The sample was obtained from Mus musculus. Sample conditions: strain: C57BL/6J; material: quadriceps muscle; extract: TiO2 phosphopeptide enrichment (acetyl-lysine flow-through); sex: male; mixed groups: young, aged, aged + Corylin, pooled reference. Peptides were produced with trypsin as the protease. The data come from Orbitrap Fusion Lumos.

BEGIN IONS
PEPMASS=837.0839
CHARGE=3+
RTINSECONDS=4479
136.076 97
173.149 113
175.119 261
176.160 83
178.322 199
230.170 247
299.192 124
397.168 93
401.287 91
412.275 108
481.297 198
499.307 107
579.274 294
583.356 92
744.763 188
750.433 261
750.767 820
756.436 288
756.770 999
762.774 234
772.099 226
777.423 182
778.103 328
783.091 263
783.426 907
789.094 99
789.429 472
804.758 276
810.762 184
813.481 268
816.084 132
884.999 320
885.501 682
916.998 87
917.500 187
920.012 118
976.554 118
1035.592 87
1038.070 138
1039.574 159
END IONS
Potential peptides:
1. (tmt)-S(ph)LS(ph)PTYIELM(ox)RPVSELIR (65%)
2. (tmt)-S(ph)LSPTY(ph)IELM(ox)RPVSELIR (20%)
3. anything else (15%)
The fragments leave the site open.
Protein's organism: Mus musculus | Precursor neutral mass: 2508.230 Da
Peak labels for the first candidate:
136.08 → imm. Y
175.12 → y1
230.17 → whole tag
397.17 → b1
401.29 → y3
412.28 → b2-H3PO4
579.27 → b3-H3PO4
813.48 → y7
885.00 → y15-CH4SO²⁺
917.00 → y15²⁺
917.50 → y15²⁺ M+1